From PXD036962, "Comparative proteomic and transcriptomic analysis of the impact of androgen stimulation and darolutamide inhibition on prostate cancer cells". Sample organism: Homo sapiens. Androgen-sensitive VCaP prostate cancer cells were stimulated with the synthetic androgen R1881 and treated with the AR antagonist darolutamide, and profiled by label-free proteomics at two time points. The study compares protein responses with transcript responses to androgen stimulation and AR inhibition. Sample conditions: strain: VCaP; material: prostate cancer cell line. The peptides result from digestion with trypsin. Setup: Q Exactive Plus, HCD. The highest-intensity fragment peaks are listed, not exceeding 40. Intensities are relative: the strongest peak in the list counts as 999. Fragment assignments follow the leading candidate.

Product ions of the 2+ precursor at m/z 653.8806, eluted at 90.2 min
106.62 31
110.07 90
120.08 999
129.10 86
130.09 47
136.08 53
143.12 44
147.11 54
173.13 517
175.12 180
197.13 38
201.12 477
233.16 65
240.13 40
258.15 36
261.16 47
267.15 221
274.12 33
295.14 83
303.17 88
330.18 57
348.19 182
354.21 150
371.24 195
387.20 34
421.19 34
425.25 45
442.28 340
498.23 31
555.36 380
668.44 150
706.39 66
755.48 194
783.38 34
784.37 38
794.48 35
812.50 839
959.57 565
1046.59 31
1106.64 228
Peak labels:
m/z 175.12: y1+
m/z 371.24: y3+
m/z 442.28: y4+
m/z 555.36: y5+
m/z 668.44: y6+
m/z 755.48: y7+
m/z 812.50: y8+
m/z 959.57: y9+
m/z 1106.64: y10+
m/z 201.12: b2+
m/z 348.19: b3+
m/z 354.21: y3-NH3+
m/z 425.25: y4-NH3+
m/z 794.48: y8-H2O+
m/z 330.18: b3-H2O+
m/z 173.13: a2+
m/z 197.13: int(PV)
m/z 233.16: int(LF-CO)
m/z 240.13: int(GSI-H2O)
m/z 258.15: int(GSI)
m/z 261.16: int(LF)
m/z 267.15: int(FF-CO)
m/z 295.14: int(FF)
m/z 120.08: F immonium
Putative peptide: SLFFGSILAPVR 99%
Mods: none
Elemental formula: C63H99N15O15
Theoretical neutral mass: 1305.7445 Da
Share of listed intensity explained: 88%
Bonds covered: 9 of 11
Taxon: Homo sapiens
Order taken from the database: S1-L2, P10-V11